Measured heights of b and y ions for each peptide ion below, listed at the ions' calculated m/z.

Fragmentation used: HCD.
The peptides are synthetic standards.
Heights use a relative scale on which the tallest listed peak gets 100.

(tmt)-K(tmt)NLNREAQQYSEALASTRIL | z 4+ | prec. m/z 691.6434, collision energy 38
132.102	4	y1
294.218	11	b1(2+)
351.239	3	b2(2+)
401.287	6	y3
407.781	8	b3(2+)
428.931	2	b7(3+)
464.803	4	b4(2+)
471.617	19	b8(3+)
502.335	12	y4
514.304	62	b9(3+)
568.658	29	b10(3+)
587.428	9	b1
589.367	50	y5
597.669	37	b11(3+)
607.375	4	b6(2+)
640.683	43	b12(3+)
642.893	13	b7(2+)
660.404	100	y6
664.362	37	b13(3+)
706.922	33	b8(2+)
770.952	43	b9(2+)
773.488	41	y7
844.525	38	y8
852.483	11	b10(2+)
895.999	12	b11(2+)
960.521	30	b12(2+)
973.568	17	y9
996.039	15	b13(2+)
1060.600	18	y10
1223.663	8	y11

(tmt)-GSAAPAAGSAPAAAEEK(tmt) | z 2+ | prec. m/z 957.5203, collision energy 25
287.192	4	b1
374.224	6	b2
376.276	20	y1
445.261	18	b3
505.318	14	y2
516.298	100	b4
613.351	2	b5
634.361	6	y3
684.388	9	b6
699.875	8	y13(2+)
705.398	5	y4
735.393	4	y14(2+)
755.425	16	b7
776.435	4	y5
812.446	5	b8
847.472	1	y6
899.478	7	b9
944.525	24	y7
970.516	20	b10
1015.562	5	y8
1138.605	2	b12
1159.616	8	y10
1230.653	2	y11
1280.680	1	b14
1398.743	10	y13

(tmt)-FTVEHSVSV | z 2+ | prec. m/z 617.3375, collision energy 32
205.118	10	y2
377.239	1	b1
422.232	61	b5(2+)
465.748	100	b6(2+)
478.286	3	b2
515.282	15	b7(2+)
528.278	3	y5
558.798	20	b8(2+)
577.355	6	b3
706.397	37	b4
843.456	7	b5
930.488	3	b6

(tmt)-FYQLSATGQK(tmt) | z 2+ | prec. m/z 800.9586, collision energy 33
376.276	53	y1
377.239	99	b1
504.334	14	y2
540.302	59	b2
561.356	55	y3
662.403	54	y4
668.361	95	b3
733.441	41	y5
781.445	64	b4
820.473	100	y6
868.477	37	b5
933.557	45	y7
939.514	23	b6
1040.561	19	b7
1061.615	30	y8
1097.583	8	b8
1224.679	43	y9

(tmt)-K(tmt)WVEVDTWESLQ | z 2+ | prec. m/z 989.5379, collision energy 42
147.076	48	y1
260.160	8	y2
587.428	38	b1
608.361	100	b6(2+)
658.884	20	b7(2+)
751.924	2	b8(2+)
773.507	16	b2
816.445	2	b9(2+)
872.576	10	b3
1001.618	15	b4
1100.687	4	b5
1215.714	16	b6
1316.761	3	b7

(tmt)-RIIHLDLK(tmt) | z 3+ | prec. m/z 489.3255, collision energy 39
193.639	9	b1(2+)
250.181	3	b2(2+)
306.723	3	b3(2+)
375.253	47	b4(2+)
376.276	33	y1
386.271	12	b1
427.768	4	y5(2+)
431.795	15	b5(2+)
484.311	3	y6(2+)
489.308	100	b6(2+)
489.360	97	y2
499.355	5	b2
604.387	38	y3
612.439	8	b3
717.471	15	y4
749.498	8	b4
854.530	3	y5
977.609	4	b6